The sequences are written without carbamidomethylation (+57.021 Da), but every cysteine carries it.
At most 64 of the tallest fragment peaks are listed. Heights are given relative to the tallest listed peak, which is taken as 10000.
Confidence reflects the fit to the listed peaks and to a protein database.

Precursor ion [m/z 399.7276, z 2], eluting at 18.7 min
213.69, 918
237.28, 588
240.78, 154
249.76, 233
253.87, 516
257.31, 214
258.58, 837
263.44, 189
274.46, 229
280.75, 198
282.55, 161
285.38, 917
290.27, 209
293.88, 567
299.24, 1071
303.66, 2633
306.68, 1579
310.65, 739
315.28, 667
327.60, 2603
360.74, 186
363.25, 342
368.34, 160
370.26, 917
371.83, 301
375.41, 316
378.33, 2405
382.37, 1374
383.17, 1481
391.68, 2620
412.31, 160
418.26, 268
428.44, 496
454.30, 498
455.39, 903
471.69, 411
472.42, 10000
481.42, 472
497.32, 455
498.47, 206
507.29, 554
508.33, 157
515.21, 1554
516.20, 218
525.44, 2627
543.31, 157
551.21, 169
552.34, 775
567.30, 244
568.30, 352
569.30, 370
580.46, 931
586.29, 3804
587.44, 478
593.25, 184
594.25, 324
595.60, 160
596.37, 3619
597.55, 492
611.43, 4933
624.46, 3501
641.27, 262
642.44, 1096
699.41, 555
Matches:
  VIAPDQR [very high]
Theoretical neutral mass: 797.4396 Da
Precursor error: +1.4 ppm
Bond coverage: 5 of 6
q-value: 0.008
Protein match: AB hydrolase superfamily protein YfhM (yfhM, O31581)
Protein positions: 56-62
Stretches of unproven order: D5-Q6
Ion assignments:
363.25 → b4-H2O
418.26 → y3
497.32 → y4-H2O
498.47 → y4-H2O M+1
515.21 → y4
516.20 → y4 M+1
568.30 → y5-H2O
569.30 → y5-NH3
586.29 → y5
587.44 → y5 M+1
624.46 → b6
699.41 → y6

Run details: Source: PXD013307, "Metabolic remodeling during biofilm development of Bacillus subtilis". The sample was obtained from Bacillus subtilis subsp. subtilis NCIB 3610 = ATCC 6051 = DSM 10. The sample: strain: NCIB 3610; material: pellicle biofilm cells; time: 28 h. The protease used was trypsin. Acquired with HCD fragmentation. Fragment m/z values are accurate only to about 0.5.